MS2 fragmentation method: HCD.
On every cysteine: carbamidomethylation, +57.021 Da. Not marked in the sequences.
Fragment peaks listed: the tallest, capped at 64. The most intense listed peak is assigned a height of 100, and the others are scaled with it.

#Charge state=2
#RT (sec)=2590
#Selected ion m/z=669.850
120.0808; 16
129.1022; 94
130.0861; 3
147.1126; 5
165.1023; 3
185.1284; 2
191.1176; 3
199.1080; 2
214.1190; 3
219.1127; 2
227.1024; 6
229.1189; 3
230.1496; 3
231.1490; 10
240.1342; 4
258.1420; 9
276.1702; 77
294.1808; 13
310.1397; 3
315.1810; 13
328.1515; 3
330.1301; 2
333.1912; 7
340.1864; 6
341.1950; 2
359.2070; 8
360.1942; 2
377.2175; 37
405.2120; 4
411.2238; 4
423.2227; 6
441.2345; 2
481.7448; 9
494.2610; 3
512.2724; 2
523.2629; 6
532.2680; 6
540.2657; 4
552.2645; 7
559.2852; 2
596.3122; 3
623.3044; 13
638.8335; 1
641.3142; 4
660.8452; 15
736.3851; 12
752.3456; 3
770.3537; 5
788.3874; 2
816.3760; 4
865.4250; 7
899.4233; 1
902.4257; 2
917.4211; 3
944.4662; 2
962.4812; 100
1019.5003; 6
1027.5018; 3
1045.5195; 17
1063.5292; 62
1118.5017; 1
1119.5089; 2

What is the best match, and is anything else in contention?
FKTPELAEEFK
Estimated probability: 99%
Close rivals: none

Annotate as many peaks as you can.
120.0808: immonium F
129.1022: y1-H2O
130.0861: y1-NH3
147.1126: y1
185.1284: LA internal
199.1080: TP internal
227.1024: PE internal
230.1496: KT internal
276.1702: b2
294.1808: y2
310.1397: TPE-H2O internal
328.1515: TPE internal
330.1301: AEE internal
340.1864: PEL internal
359.2070: b3-H2O
360.1942: b3-NH3
377.2175: b3
405.2120: y3-H2O
411.2238: PELA internal
423.2227: y3
441.2345: TPEL internal
481.7448: y8^2+
523.2629: b9^2+
532.2680: y9^2+
540.2657: PELAE internal
552.2645: y4
596.3122: y10^2+
623.3044: y5
660.8452: p-H2O^2+
736.3851: y6
865.4250: y7
944.4662: y8-H2O
962.4812: y8
1027.5018: b9-H2O
1045.5195: b9
1063.5292: y9

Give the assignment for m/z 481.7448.
The peak at m/z 481.7448 is y8^2+: the last 8 residues (PELAEEFK), charge 2+.

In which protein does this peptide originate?
RANBP2-like and GRIP domain-containing protein 1 (RGPD1, P0DJD0), residues 1135 to 1145 (shared; other genes: 6).